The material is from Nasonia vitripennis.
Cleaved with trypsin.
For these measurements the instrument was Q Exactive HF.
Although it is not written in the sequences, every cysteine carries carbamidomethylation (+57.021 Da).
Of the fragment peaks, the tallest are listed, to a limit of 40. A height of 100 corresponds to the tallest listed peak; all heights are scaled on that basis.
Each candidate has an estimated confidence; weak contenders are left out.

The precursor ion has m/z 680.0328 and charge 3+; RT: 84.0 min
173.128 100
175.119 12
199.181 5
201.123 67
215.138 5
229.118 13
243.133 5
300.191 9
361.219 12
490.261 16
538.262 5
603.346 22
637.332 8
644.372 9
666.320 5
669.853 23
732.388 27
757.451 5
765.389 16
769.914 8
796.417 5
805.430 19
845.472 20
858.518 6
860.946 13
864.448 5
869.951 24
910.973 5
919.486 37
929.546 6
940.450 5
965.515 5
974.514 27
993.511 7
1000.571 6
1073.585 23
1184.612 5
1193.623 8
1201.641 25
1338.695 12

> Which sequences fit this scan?
SLVEASLHQVEIEIESVR
Confidence in the match: 0.99
Runners-up: nothing close

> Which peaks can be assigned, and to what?
* 175.119 = y(1)+
* 361.219 = y(3)+
* 490.261 = y(4)+
* 603.346 = y(5)+
* 732.388 = y(6)+
* 845.472 = y(7)+
* 974.514 = y(8)+
* 1073.585 = y(9)+
* 1201.641 = y(10)+
* 1338.695 = y(11)+
* 669.853 = y(11)++
* 769.914 = y(13)++
* 805.430 = y(14)++
* 869.951 = y(15)++
* 919.486 = y(16)++
* 201.123 = b(2)+
* 300.191 = b(3)+
* 1193.623 = b(11)+
* 1184.612 = y(10)-NH3+
* 796.417 = y(14)-H2O++
* 860.946 = y(15)-H2O++
* 910.973 = y(16)-NH3++
* 173.128 = a(2)+
* 215.138 = internal-EI-CO
* 229.118 = internal-VE
* 243.133 = internal-EI
Another precursor seems to contribute: LKQEYFMVAATLQDIIR, 3+, precursor 680.37. Ions: y(5)+ 644.372, y(6)+ 757.451, y(8)+ 929.546, y(9)+ 1000.571